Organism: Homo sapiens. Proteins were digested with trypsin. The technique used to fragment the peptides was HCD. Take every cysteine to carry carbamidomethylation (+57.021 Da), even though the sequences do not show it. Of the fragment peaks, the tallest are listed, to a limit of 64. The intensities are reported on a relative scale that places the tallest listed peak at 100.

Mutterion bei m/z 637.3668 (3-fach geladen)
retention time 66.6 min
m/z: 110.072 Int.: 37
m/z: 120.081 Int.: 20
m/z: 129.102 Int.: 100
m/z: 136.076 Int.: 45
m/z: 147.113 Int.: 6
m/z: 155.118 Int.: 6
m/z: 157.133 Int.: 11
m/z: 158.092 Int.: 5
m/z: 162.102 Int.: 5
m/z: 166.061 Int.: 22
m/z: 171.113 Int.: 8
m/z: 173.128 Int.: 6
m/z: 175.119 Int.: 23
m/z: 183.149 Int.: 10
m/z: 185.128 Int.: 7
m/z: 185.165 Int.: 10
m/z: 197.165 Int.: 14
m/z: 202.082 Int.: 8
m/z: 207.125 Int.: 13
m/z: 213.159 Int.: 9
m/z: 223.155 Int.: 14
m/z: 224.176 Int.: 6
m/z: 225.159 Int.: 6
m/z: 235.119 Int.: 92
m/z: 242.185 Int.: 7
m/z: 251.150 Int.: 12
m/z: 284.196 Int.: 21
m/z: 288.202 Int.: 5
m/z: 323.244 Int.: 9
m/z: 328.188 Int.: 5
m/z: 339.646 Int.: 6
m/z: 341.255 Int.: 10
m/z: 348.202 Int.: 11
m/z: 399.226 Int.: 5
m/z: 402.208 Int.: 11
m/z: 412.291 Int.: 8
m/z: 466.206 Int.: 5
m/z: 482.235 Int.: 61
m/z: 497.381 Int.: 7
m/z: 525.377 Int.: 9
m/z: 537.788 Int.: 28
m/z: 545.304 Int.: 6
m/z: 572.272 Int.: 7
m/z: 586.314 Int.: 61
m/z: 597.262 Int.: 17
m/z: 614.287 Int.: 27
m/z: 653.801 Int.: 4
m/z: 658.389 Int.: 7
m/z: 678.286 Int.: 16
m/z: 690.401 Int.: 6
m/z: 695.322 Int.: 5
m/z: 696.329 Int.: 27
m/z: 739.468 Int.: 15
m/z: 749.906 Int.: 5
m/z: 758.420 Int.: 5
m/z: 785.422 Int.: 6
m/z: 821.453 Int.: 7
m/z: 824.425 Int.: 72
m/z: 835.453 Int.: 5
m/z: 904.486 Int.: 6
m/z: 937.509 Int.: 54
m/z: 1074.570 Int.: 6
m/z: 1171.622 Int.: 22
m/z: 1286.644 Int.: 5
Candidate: KLVAIVDPHIKVDSGYR, probability 99%
Calculated mass: 1909.0785 Da
Error: +0.0 ppm
Backbone bonds with an ion: 13 of 16
Residues the ladder does not order: K1-L2, S14-Y16
Peaks accounted for: immonium H = 110.072, immonium Y = 136.076, internal AI-CO = 157.133, y1-NH3 = 158.092, internal VA = 171.113, y1 = 175.119, internal AI = 185.128, internal LV-CO = 185.165, internal PH-CO = 207.125, internal LV = 213.159, internal HI-CO = 223.155, b2-H2O = 224.176, b2-NH3 = 225.159, internal PH = 235.119, b2 = 242.185, internal HI = 251.150, internal LVA = 284.196, b3-H2O = 323.244, internal IVD = 328.188, b3 = 341.255, internal PHI = 348.202, internal AIVD = 399.226, b4 = 412.291, y4 = 482.235, a5 = 497.381, b5 = 525.377, y9²⁺ = 537.788, y10²⁺ = 586.314, y5 = 597.262, y6 = 696.329, b7 = 739.468, y13²⁺ = 749.906, y14²⁺ = 785.422, y7 = 824.425, y8 = 937.509, y9 = 1074.570, y10 = 1171.622, y11 = 1286.644